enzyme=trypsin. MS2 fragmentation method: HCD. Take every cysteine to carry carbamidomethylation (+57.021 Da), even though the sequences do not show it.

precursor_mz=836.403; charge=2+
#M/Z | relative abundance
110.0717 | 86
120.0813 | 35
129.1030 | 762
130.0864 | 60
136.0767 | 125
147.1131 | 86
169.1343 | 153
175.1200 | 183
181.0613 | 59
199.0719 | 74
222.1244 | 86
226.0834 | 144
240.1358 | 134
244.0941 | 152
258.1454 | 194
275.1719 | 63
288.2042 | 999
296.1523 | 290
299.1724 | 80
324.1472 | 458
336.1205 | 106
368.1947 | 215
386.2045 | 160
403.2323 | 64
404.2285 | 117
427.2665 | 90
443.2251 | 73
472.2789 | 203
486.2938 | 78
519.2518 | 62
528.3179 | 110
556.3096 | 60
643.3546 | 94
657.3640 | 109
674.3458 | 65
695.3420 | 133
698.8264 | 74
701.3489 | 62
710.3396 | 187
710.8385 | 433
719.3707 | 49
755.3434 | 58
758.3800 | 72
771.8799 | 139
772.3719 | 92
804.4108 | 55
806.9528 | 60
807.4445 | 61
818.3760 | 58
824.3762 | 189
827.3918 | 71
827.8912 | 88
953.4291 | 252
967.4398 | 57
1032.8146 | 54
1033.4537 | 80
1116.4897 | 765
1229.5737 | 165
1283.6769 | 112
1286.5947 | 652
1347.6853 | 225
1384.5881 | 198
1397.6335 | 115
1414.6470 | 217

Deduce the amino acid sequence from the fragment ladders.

The precursor ion (m/z 836.403, charge 2+) has a neutral mass of 1670.791 Da.

y-ion ladder, read starting at the C-terminus, from H2O plus a proton (19.018):
y1 175.1200: +156.1022 = R
y2 288.2042: +113.0842 = L/I
y3 403.2323: +115.0281 = D
y5 695.3420: +292.1097 = a gap (could be E + Y, in either order)
y6 824.3762: +129.0342 = E
y7 953.4291: +129.0529 = E
y8 1116.4897: +163.0606 = Y
y9 1229.5737: +113.0840 = L/I
y10 1286.5947: +57.0210 = G
y11 1414.6470: +128.0523 = Q
End of the y ladder to MH+: 257.15 = a gap (could be E + K, or R + T, in either order)

Stepping through the b ions from the N-terminus, beginning from a proton (1.007):
b2 258.1454: +257.1381 = a gap (could be E + K, or R + T, in either order)
b3 386.2045: +128.0591 = Q
b4 443.2251: +57.0206 = G
b5 556.3096: +113.0845 = L/I
b6 719.3707: +163.0611 = Y
b(n) 1384.5881: +665.2174 = a gap (residues unknown)
Mass difference, last b ion to MH+ minus H2O: 269.20 = a gap (could be L/I + R, in either order)

Sequence with mass gaps: {257.1381}QGLYEE{292.1097}DLR. L = Leu or Ile.

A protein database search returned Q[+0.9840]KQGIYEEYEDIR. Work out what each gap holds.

Gap 257.1381 -> Q[+0.9840]K (257.138)
Gap 292.1097 -> YE (292.106)
Its calculated mass is 1670.779 Da, and the precursor gives 1670.791.

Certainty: confident
Peak annotations: 175.1200 y1, 288.2042 y2, 403.2323 y3, 695.3420 y5, 824.3762 y6, 953.4291 y7, 1116.4897 y8, 1229.5737 y9, 1286.5947 y10, 1414.6470 y11, 771.8799 y12++, 258.1454 b2, 386.2045 b3, 443.2251 b4, 556.3096 b5, 719.3707 b6, 1384.5881 b11, 1397.6335 y11-NH3, 698.8264 y11-H2O++, 240.1358 b2-H2O, 368.1947 b3-H2O, 528.3179 a5, 827.3918 prec-H2O++, 827.8912 prec-NH3++, 299.1724 QGI internal, 427.2665 KQGI internal, 136.0767 Imm-Y